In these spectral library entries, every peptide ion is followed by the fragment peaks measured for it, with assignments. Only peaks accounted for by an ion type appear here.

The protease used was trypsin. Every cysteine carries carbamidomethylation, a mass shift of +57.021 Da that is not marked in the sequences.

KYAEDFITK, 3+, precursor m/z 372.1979
84.045 / 16 = imm E-H2O
84.082 / 68 = imm K-NH3
86.097 / 54 = imm L/I
88.040 / 8 = imm D
102.056 / 7 = imm E
120.081 / 100 = imm F
129.103 / 60 = y1-H2O
130.087 / 27 = y1-NH3
136.076 / 13 = imm Y
147.113 / 44 = y1
230.151 / 9 = y2-H2O
248.161 / 43 = y2
274.156 / 3 = b2-H2O
292.167 / 2 = b2
361.244 / 25 = y3
363.202 / 9 = b3
492.245 / 3 = b4
589.258 / 3 = b5-H2O
607.271 / 18 = b5
Chance of being right: 99%

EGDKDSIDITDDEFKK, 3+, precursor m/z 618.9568
129.102 / 50 = y1-H2O
130.086 / 38 = y1-NH3
147.113 / 41 = y1
275.208 / 10 = y2
422.278 / 10 = y3
441.714 / 23 = y7 2+
498.259 / 18 = y8 2+
527.208 / 16 = b5-H2O
551.318 / 9 = y4
614.243 / 37 = b6-H2O
666.347 / 25 = y5
781.372 / 47 = y6
842.349 / 61 = b8-H2O
860.366 / 66 = b8
882.422 / 100 = y7
955.433 / 10 = b9-H2O
995.505 / 22 = y8
1110.541 / 21 = y9
Chance of being right: 99%

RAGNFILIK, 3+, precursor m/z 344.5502
84.082 / 20 = imm K-NH3
86.097 / 100 = imm L/I
87.056 / 3 = imm N
120.081 / 58 = imm F
129.102 / 20 = y1-H2O
130.086 / 25 = y1-NH3
147.113 / 46 = y1
187.144 / 3 = y3 2+
199.181 / 24 = internal IL-CO
227.175 / 8 = internal IL
228.146 / 6 = b2
242.186 / 4 = y2-H2O
260.197 / 17 = y2
285.167 / 11 = b3
355.270 / 2 = y3-H2O
371.215 / 6 = a4
373.281 / 30 = y3
382.182 / 3 = b4-NH3
399.210 / 42 = b4
486.364 / 5 = y4
518.283 / 27 = a5
529.256 / 4 = b5-NH3
546.278 / 36 = b5
Chance of being right: 99%

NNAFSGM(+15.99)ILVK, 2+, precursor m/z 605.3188
84.082 / 51 = imm K-NH3
86.097 / 99 = imm L/I
87.056 / 28 = a1
120.081 / 62 = imm F
129.102 / 47 = y1-H2O
130.087 / 31 = y1-NH3
147.112 / 49 = y1
212.067 / 45 = b2-NH3
229.093 / 100 = b2
300.130 / 59 = b3
359.265 / 9 = y3
676.397 / 8 = y6
699.437 / 12 = y7-CH4SO
763.435 / 40 = y7
846.507 / 28 = y8-CH4SO
910.501 / 29 = y8
Chance of being right: 99%

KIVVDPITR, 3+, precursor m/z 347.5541
84.082 / 82 = imm K-NH3
86.097 / 100 = imm L/I
88.040 / 38 = imm D
158.093 / 9 = y1-NH3
175.119 / 30 = y1
183.149 / 48 = internal PI-CO
185.165 / 7 = internal IV-CO
197.129 / 5 = internal IT-H2O
211.144 / 3 = internal PI
213.160 / 3 = internal IV
214.191 / 6 = a2
215.104 / 9 = internal VD
215.139 / 7 = internal IT
224.176 / 2 = b2-H2O
225.160 / 3 = b2-NH3
242.187 / 6 = b2
243.656 / 36 = y4 2+
259.140 / 12 = y2-NH3
276.167 / 86 = y2
313.261 / 7 = a3
323.245 / 7 = b3-H2O
341.255 / 30 = b3
371.238 / 2 = y3-H2O
389.251 / 57 = y3
412.329 / 6 = a4
423.295 / 2 = b4-NH3
440.323 / 21 = b4
486.305 / 61 = y4
527.354 / 2 = a5
537.342 / 5 = b5-H2O
555.352 / 23 = b5
Chance of being right: 99%

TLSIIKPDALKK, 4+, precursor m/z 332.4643
129.102 / 100 = y1-H2O
130.086 / 8 = y1-NH3
147.113 / 7 = y1
187.144 / 47 = a2
197.130 / 2 = b2-H2O
215.139 / 5 = b2
257.198 / 2 = y2-H2O
275.207 / 9 = y2
284.124 / 9 = internal PDA
284.158 / 4 = b3-H2O
302.172 / 1 = b3
336.207 / 2 = y6 2+
388.292 / 2 = y3
397.209 / 6 = internal PDAL
400.255 / 6 = y7 2+
456.799 / 3 = y8 2+
459.328 / 7 = y4
513.340 / 4 = y9 2+
525.301 / 10 = internal PDALK
556.855 / 5 = y10 2+
557.356 / 5 = y10 2+ iso1
574.356 / 5 = y5
653.396 / 4 = y6-H2O
654.389 / 4 = y6-NH3
671.409 / 46 = y6
799.502 / 6 = y7
Chance of being right: 99%